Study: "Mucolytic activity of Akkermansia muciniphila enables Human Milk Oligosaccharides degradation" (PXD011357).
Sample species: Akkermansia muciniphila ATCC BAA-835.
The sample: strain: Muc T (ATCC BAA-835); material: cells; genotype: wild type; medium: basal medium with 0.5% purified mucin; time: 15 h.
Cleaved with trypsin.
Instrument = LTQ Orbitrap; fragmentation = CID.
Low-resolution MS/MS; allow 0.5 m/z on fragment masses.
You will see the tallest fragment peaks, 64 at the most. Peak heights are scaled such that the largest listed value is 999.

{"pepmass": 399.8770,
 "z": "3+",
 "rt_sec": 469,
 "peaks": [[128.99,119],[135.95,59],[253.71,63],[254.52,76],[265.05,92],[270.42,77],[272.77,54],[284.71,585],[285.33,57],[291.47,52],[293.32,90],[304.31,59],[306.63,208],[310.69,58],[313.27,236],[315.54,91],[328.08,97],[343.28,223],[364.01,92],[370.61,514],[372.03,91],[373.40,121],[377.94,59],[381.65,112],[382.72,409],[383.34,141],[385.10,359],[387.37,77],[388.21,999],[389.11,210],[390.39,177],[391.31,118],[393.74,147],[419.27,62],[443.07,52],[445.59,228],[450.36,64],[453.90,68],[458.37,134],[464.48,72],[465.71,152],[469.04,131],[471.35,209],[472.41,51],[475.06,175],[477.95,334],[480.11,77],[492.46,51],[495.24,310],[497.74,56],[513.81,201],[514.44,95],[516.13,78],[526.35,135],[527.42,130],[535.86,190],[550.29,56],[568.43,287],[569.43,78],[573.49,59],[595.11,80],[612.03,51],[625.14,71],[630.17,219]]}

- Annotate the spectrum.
  284.71 is y5 2+ | 313.27 is y6 2+ | 315.54 is b6 2+ | 364.01 is y7 2+ or b7 2+ | 445.59 is y8 2+ | 471.35 is y4 | 477.95 is b9 2+ | 513.81 is y9 2+ | 526.35 is b10 2+ | 568.43 is y5 | 569.43 is y5 iso1 | 630.17 is b6

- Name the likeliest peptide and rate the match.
  GNHYTGPARPK 99%

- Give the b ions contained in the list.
  b6, b9 and b10.

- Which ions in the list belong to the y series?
  y4, y5, y6, y8 and y9.

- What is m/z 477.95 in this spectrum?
  m/z 477.95 = b9 2+; the first 9 residues (GNHYTGPAR), charge 2+.

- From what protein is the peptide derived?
  Uncharacterized protein (Amuc_1704, B2UMG6), residues 368 to 378.